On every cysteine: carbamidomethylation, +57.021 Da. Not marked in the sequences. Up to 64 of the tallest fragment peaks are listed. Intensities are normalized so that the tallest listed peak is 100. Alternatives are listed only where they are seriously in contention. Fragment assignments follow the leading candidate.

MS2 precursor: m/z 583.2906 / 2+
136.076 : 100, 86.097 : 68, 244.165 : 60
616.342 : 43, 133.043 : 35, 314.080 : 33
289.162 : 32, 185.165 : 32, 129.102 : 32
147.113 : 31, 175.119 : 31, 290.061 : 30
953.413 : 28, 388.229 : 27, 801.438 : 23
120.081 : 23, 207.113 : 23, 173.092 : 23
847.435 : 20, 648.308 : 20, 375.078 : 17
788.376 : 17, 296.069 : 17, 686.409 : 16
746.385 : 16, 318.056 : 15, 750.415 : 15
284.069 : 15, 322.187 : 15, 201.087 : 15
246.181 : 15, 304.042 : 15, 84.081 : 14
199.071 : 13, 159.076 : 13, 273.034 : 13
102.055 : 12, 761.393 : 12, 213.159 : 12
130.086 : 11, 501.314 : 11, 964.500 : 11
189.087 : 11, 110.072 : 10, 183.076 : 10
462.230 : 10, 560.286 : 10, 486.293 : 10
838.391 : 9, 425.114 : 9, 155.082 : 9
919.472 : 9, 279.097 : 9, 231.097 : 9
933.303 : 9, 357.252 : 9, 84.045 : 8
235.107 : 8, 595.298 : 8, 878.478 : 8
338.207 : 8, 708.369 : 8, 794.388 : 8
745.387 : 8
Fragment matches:
147.113,y1
244.165,y2
357.252,y3
486.293,y4
686.409,y6
801.438,y7
964.500,y8
201.087,b2
129.102,y1-H2O
130.086,y1-NH3
183.076,b2-H2O
102.055,a1
173.092,a2
84.045,imm(E-H2O)
84.081,imm(K-NH3)
86.097,imm(L/I)
136.076,imm(Y)
What it could be:
* EAYDSIEIPK picked at isotope +1 - 90%
* VLDNEICFR - 5%
Formula: C52H81N11O19; Calculated mass: 1163.5710 Da; Bonds covered: 7 of 9; Observed mass: 1164.567 Da (M+1 peak)

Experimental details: The sample comes from Arabidopsis thaliana. Experimental condition: strain: Col-0; material: root; treatment: biotin 150 µM, 1 h; extract: streptavidin pull-down of biotinylated proteins. The digestion used trypsin. The mass spectrometer used for acquisition was Q Exactive HF. Charge deconvolution was applied to those fragments whose charge was readable.